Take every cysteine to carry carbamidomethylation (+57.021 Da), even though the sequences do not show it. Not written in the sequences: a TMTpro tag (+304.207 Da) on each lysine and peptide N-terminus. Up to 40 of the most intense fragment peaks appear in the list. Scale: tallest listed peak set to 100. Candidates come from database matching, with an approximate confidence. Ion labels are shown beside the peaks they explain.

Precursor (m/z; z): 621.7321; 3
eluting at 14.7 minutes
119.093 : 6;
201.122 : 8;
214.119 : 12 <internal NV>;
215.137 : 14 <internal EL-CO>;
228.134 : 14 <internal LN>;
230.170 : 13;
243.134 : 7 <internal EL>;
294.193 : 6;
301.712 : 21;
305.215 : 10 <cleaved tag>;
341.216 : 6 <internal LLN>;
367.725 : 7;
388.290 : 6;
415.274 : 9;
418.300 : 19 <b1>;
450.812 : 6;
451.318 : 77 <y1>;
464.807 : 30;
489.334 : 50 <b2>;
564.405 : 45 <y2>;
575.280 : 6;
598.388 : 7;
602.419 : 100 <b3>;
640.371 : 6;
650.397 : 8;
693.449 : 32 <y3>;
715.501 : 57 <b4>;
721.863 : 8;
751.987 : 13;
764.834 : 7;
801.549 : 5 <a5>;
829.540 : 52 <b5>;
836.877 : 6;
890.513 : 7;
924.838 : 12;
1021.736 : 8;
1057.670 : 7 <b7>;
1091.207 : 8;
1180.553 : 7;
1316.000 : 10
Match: IALLNVELELK
Est. probability: 0.99
Modifications: only the fixed ones | Elemental formula: C74[13C]14H153N15[15N]4O23 | Monoisotopic mass: 1862.1738 Da | Mass error: +0.4 ppm | Intensity explained: 69% | Bond coverage: 9 of 10 | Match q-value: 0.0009 | Source protein: T-complex protein 1 subunit eta (CCT7, Q99832) | Taxon: Homo sapiens | Order not fixed by the main ion series: V6-E7

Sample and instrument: Sample from Homo sapiens. The sample: run type: fraction series; material: spinal cord tissue; extract: high-pH reversed-phase peptide fraction; fraction: 25. Cleaved with trypsin. Recorded with HCD fragmentation (instrument: Orbitrap Astral).